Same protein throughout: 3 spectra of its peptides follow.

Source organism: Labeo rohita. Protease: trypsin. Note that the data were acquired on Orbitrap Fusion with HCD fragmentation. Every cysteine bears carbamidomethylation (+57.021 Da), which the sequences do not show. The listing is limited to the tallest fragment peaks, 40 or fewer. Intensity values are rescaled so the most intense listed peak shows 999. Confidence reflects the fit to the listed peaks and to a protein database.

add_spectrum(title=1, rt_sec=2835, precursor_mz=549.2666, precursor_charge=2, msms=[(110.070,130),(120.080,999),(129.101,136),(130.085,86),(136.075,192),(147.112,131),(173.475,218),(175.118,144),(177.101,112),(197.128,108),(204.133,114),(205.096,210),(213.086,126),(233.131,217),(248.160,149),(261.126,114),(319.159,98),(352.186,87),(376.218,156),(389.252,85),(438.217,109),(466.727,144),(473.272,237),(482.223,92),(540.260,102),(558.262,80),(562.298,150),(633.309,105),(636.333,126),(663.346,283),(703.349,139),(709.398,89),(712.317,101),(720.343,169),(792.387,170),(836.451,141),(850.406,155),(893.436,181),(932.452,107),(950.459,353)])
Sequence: FGTETWGATK
Probability correct: 0.99
Assignments:
120.08 → Imm-F
129.10 → y1-H2O+
130.09 → y1-NH3+
147.11 → y1+
177.10 → a2+
205.10 → b2+
248.16 → y2+
376.22 → y4+
438.22 → y8-H2O++
466.73 → y9-H2O++
540.26 → prec-H2O++
562.30 → y5+
663.35 → y6+
792.39 → y7+
893.44 → y8+
932.45 → y9-H2O+
950.46 → y9+

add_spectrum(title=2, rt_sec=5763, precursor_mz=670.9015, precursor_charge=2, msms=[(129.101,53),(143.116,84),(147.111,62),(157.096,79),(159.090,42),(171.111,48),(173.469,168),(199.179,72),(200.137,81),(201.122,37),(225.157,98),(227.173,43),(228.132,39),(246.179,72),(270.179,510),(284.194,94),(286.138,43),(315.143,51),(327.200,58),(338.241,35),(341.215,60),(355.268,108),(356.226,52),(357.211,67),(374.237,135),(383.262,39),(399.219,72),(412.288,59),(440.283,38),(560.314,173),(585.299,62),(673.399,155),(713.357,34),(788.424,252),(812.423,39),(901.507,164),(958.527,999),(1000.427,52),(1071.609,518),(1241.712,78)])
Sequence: VGILGLDLWQVK
Probability correct: 0.99
Assignments:
129.10 → a2+
143.12 → int. GI-CO
147.11 → y1+
157.10 → b2+
159.09 → Imm-W
171.11 → int. GI
199.18 → int. IL-CO
200.14 → int. QV-CO
227.17 → int. IL
228.13 → int. QV
246.18 → y2+
270.18 → b3+
284.19 → int. GIL
286.14 → int. GLD
315.14 → int. WQ
341.22 → int. GILG
355.27 → a4+
356.23 → y3-H2O+
357.21 → y3-NH3+
374.24 → y3+
383.26 → b4+
399.22 → int. LGLD
412.29 → a5+
440.28 → b5+
560.31 → y4+
673.40 → y5+
788.42 → y6+
901.51 → y7+
958.53 → y8+
1071.61 → y9+
1241.71 → y11+

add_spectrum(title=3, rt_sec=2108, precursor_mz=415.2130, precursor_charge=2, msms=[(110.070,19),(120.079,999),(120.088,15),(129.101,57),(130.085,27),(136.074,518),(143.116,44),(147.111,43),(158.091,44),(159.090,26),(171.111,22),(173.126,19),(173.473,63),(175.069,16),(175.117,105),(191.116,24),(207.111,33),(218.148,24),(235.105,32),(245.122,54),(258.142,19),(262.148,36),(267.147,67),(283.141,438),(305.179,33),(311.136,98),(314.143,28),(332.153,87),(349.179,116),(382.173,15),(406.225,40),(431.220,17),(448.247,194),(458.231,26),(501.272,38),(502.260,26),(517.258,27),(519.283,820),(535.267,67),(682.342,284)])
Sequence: FYAVSSR
Probability correct: 0.99
Assignments:
120.08 → Imm-F
136.07 → Imm-Y
143.12 → int. AV-CO
158.09 → y1-NH3+
171.11 → int. AV
175.07 → int. SS
175.12 → y1+
207.11 → int. YA-CO
235.11 → int. YA
245.12 → y2-NH3+
258.14 → int. AVS
262.15 → y2+
283.14 → a2+
311.14 → b2+
332.15 → y3-NH3+
349.18 → y3+
382.17 → b3+
431.22 → y4-NH3+
448.25 → y4+
501.27 → y5-H2O+
502.26 → y5-NH3+
519.28 → y5+
682.34 → y6+

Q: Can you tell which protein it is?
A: Calreticulin (ROHU_007000, A0A498MMJ7).

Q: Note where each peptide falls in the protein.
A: FYAVSSR (74-80), VGILGLDLWQVK (311-322), FGTETWGATK (342-351).

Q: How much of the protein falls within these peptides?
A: That is 29 of 752 residues, so 4%.